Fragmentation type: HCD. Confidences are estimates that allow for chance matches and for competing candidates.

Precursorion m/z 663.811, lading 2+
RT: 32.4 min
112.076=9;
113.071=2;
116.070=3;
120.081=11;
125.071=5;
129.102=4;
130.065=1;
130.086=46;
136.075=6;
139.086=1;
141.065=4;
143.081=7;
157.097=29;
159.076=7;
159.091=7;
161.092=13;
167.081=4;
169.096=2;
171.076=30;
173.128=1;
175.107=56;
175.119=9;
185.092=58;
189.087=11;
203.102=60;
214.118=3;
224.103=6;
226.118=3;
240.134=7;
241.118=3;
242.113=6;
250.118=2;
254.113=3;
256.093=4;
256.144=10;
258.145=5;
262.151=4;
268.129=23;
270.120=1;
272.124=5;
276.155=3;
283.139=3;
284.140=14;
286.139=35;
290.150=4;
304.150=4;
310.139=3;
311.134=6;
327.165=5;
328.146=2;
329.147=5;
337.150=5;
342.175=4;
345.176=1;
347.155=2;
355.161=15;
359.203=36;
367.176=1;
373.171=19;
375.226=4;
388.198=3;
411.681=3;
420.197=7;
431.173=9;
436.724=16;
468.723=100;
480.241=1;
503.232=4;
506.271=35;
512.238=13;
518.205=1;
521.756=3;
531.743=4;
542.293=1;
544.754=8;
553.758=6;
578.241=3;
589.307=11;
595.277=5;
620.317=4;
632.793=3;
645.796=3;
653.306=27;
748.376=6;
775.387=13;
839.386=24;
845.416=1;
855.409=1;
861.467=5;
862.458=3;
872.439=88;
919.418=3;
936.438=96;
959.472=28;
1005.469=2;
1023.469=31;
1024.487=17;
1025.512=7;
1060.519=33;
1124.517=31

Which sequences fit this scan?
TTTSPWM(+15.99)FPSR 99%

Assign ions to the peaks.
120.081 (immonium F), 159.091 (immonium W), 161.092 (int(TS-CO)), 171.076 (int(TS-H2O)), 175.107 (a2), 175.119 (y1), 185.092 (b2-H2O), 189.087 (int(TS)), 203.102 (b2), 256.144 (int(PW-CO)), 262.151 (y2), 276.155 (a3), 284.140 (int(PW)), 286.139 (b3-H2O), 304.150 (b3), 342.175 (y3-NH3), 359.203 (y3), 373.171 (b4-H2O), 388.198 (y6-CH4SO++), 411.681 (y6-NH3++), 420.197 (y6++), 431.173 (int(PWM(+15.99))), 436.724 (y7-CH4SO++), 468.723 (y7++), 480.241 (y8-CH4SO++), 503.232 (y8-H2O++), 506.271 (y4), 512.238 (y8++), 518.205 (int(SPWM(+15.99))), 553.758 (y9-H2O++), 578.241 (int(PWM(+15.99)F)), 589.307 (y5-CH4SO), 653.306 (y5), 775.387 (y6-CH4SO), 839.386 (y6), 872.439 (y7-CH4SO), 919.418 (y7-NH3), 936.438 (y7), 959.472 (y8-CH4SO), 1023.469 (y8), 1060.519 (y9-CH4SO), 1124.517 (y9)